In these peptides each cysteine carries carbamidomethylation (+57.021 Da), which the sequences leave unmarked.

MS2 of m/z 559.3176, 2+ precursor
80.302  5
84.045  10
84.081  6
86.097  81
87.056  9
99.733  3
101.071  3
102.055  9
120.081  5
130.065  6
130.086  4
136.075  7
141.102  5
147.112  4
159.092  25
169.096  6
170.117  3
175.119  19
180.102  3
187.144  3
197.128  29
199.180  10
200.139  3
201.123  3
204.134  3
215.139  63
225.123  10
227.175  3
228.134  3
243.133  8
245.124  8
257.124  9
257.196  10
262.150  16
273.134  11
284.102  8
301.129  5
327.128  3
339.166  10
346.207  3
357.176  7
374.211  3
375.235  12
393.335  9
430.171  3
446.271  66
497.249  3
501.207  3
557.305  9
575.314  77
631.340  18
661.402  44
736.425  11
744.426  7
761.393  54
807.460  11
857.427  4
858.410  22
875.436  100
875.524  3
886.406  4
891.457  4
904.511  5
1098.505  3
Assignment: ILM(ox)IGLDAAGK
Est. probability: 70%
Alternatives: ILM(ox)LGLDAAGK (30%)
Observed mass: 1116.621 Da
Peak labels (best match): {"147.112": "y1", "204.134": "y2", "346.207": "y4", "631.340": "y7", "744.426": "y8", "891.457": "y9", "227.175": "b2", "374.211": "b3", "130.086": "y1-NH3", "199.180": "a2", "84.081": "immonium K-NH3", "86.097": "immonium L/I"}
Probable second peptide in the scan: EINWEAISR, 2+, precursor 559.29. Ions: y1 175.119, b2 243.133, y2 262.150, b3 357.176, y3 375.235, y4 446.271, y5 575.314, y6 761.393, y7 875.436

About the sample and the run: Origin (species): Schistosoma mansoni. Reanalysis of shotgun proteomics data from dissected esophageal fragments of adult Schistosoma mansoni worms, aimed at characterising esophageal gland proteins (such as MEG proteins) as potential vaccine antigens. The original design compared esophageal fragments with the posterior male body as a reference proteome. Sample conditions: material: esophageal fragment of adult worm; time: adult, 45 days after mouse infection. Protein cleavage by trypsin. These spectra were measured on Q Exactive HF.